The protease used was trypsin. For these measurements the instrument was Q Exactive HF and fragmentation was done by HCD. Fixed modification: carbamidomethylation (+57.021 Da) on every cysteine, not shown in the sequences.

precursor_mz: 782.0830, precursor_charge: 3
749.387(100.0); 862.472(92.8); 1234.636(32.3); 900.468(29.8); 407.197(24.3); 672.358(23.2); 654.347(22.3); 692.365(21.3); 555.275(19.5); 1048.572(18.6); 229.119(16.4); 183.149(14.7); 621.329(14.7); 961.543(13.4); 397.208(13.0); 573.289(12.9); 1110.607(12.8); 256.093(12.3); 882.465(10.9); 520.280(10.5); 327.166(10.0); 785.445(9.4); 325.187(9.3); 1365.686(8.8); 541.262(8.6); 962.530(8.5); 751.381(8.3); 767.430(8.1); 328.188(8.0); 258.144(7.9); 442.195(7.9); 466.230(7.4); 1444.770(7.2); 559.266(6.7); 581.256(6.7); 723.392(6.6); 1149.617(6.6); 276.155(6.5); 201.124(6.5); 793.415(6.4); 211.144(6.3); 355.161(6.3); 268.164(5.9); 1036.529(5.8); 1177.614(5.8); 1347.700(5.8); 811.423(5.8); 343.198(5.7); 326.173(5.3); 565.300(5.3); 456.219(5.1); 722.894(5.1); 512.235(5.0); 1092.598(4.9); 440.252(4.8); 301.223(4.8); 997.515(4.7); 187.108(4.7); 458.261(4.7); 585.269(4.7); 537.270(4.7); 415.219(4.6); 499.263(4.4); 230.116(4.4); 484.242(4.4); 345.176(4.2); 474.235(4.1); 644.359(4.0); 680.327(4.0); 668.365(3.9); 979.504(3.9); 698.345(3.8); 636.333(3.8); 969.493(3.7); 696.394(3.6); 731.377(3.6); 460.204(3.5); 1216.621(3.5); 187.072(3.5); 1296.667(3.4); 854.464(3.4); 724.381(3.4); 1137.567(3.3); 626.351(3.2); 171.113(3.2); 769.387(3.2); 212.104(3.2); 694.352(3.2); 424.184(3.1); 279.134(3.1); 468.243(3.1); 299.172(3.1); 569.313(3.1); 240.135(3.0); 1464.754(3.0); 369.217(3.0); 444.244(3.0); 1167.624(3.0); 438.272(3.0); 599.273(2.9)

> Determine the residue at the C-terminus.
K, that is, lysine.

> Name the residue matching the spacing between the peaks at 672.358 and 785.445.
Taking the difference yields 113.087, in agreement with leucine or isoleucine (L/I), residue mass 113.084.

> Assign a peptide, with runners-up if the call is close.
{"IDVSGTVLDPIGESVIGATIMEK": "99%"}

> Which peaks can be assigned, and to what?
171.11 → int. IG
183.15 → int. PI-CO
187.07 → int. GE
187.11 → int. VS
201.12 → a2
211.14 → int. PI
212.10 → int. GAT-H2O
229.12 → b2
230.12 → int. GAT
258.14 → y2-H2O
268.16 → int. PIG
276.16 → y2
326.17 → int. LDP
328.19 → b3
343.20 → int. IGAT
345.18 → int. VSGT
397.21 → b4-H2O
407.20 → y3
415.22 → b4
484.24 → int. PIGES
520.28 → y4
555.28 → b6-H2O
573.29 → b6
621.33 → y5
644.36 → a7
654.35 → b7-H2O
672.36 → b7
692.37 → y6
722.89 → y14(2+)
723.39 → y14(2+)+i
731.38 → y7-H2O
749.39 → y7
767.43 → b8-H2O
785.45 → b8
862.47 → y8
882.47 → b9-H2O
900.47 → b9
961.54 → y9
979.50 → b10-H2O
997.52 → b10
1048.57 → y10
1092.60 → b11-H2O
1110.61 → b11
1149.62 → b12-H2O
1167.62 → b12
1177.61 → y11
1216.62 → y12-H2O
1234.64 → y12
1296.67 → b13
1365.69 → b14-H2O
1444.77 → y14
1464.75 → b15-H2O

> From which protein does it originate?
TonB-dependent outer membrane receptor (PBR_2400, D8DUK7), residues 12 to 34.